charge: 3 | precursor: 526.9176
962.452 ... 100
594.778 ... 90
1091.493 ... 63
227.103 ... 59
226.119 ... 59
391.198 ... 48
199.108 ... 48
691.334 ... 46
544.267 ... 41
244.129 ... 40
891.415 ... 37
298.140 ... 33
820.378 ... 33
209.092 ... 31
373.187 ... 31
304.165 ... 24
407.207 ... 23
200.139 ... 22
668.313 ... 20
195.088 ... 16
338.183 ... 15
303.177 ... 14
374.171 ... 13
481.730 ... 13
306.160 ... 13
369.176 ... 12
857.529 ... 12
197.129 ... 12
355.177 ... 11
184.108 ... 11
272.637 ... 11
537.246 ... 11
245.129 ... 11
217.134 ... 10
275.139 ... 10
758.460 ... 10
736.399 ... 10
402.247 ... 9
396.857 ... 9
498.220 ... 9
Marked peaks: 306.160 (y2 +MR), 407.207 (y3 +T), 544.267 (y4 +H), 272.637 (y4 2+), 691.334 (y5 +F), 820.378 (y6 +E), 891.415 (y7 +A), 962.452 (y8 +A), 481.730 (y8 2+), 1091.493 (y9 +E), 594.778 (y10 2+ +P), 396.857 (y10 3+), 668.313 (y11 2+ +F), 244.129 (b2 +DK), 391.198 (b3 +F), 537.246 (y9-H2O 2+), 226.119 (b2-H2O), 227.103 (b2-NH3), 373.187 (b3-H2O), 374.171 (b3-NH3), 217.134 (int FP-CO), 245.129 (int FP), 298.140 (int PEA), 369.176 (int PEAA), 498.220 (int PEAAE)
Call: DKFPEAAEFHTMR
Chance of being right: 99%
PTMs: none | Elemental formula: C70H103N19O21S | Monoisotopic mass: 1577.7297 Da | Precursor mass error: +0.8 ppm | Intensity explained: 77% | Bonds covered: 10 of 12 | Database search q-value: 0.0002 | Organism: Chlorobaculum tepidum | Neutral mass: 1577.731 Da | Order not shown by the fragments: D1-K2, M12-R13

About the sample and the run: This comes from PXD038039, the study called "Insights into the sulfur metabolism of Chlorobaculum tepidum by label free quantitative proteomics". The sample was taken from Chlorobaculum tepidum TLS. Sample conditions: material: extracellular sulfur globules; time: 40 hours post incubation. Protein digestion was performed with trypsin. Precursors were fragmented using HCD.